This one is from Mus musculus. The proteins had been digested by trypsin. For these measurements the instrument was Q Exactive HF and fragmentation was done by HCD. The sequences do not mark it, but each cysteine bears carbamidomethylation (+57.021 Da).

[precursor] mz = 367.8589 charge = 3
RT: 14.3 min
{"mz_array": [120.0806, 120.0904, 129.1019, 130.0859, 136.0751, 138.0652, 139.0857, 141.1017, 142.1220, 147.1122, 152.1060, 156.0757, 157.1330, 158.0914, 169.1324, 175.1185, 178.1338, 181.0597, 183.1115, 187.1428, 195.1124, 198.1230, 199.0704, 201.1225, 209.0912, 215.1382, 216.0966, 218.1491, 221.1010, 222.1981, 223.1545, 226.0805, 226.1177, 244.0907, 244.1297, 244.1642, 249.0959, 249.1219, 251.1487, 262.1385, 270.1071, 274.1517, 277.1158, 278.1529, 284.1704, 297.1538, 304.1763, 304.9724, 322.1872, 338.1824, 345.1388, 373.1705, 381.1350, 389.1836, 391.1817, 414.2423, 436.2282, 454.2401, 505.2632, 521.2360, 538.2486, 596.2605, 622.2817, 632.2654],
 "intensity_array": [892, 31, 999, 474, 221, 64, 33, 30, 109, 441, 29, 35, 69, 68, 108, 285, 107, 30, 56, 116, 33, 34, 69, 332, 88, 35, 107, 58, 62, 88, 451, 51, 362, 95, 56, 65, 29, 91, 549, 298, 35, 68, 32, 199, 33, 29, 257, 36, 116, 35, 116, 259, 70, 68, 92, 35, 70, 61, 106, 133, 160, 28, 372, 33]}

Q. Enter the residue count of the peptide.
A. A total of 9 residues.

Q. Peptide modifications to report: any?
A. No, none to report.

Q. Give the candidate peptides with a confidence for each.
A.
1. HLANKFEDK (99%)

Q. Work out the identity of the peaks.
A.
- 120.08: imm F
- 129.10: y1-18
- 130.09: y1-17
- 147.11: y1
- 223.15: a2
- 244.13: y2-18
- 249.12: internal FE-28
- 251.15: b2
- 262.14: y2
- 274.15: b5-17^2+
- 277.12: internal FE
- 304.18: b3-18
- 322.19: b3
- 373.17: y3-18
- 391.18: y3
- 436.23: b4
- 538.25: y4

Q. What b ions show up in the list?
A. b2, b3 and b4.

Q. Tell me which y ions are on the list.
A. y1, y2, y3 and y4.

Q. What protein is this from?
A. Protein disulfide-isomerase A3 (Pdia3, P27773), residues 210 to 218.